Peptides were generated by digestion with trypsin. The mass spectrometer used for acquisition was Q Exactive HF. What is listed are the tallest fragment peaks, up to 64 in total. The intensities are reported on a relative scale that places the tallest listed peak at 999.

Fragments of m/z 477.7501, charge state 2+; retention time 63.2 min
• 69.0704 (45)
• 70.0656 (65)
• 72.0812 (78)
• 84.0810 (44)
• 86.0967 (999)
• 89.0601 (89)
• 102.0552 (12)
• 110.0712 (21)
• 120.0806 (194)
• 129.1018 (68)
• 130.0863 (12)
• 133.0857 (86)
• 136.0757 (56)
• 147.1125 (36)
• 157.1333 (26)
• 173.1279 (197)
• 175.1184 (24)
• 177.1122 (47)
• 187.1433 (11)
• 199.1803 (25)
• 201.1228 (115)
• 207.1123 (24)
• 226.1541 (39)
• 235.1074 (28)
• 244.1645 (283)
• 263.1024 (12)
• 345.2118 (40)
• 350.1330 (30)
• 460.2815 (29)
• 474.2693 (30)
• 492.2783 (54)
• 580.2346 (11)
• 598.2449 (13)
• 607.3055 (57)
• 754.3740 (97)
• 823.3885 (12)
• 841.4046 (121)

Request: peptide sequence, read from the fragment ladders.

Neutral mass 953.486 Da (precursor m/z 477.7501, 2+).

Starting from water plus a proton (19.018), the y series reads from the C-terminus:
y1 147.1125: +128.0947 = K
y2 244.1645: +97.0520 = P
y3 345.2118: +101.0473 = T
y4 492.2783: +147.0665 = F
y5 607.3055: +115.0272 = D
y6 754.3740: +147.0685 = F
y7 841.4046: +87.0306 = S
MH+ - last y ion: 113.09 = L/I

Record: peptide ISFDFTPK, matched; mass 953.486 Da, calculated. Note that the steps do not separate L from I.

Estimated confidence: 99%
Peak assignments: 147.11 (y1); 244.16 (y2); 345.21 (y3); 492.28 (y4); 607.31 (y5); 754.37 (y6); 841.40 (y7); 201.12 (b2); 129.10 (y1-H2O); 130.09 (y1-NH3); 226.15 (y2-H2O); 474.27 (y4-H2O); 823.39 (y7-H2O); 173.13 (a2); 207.11 (int SF-CO); 235.11 (int SF); 263.10 (int FD); 350.13 (int SFD); 70.07 (immonium P); 84.08 (immonium K-NH3); 86.10 (immonium L/I); 120.08 (immonium F)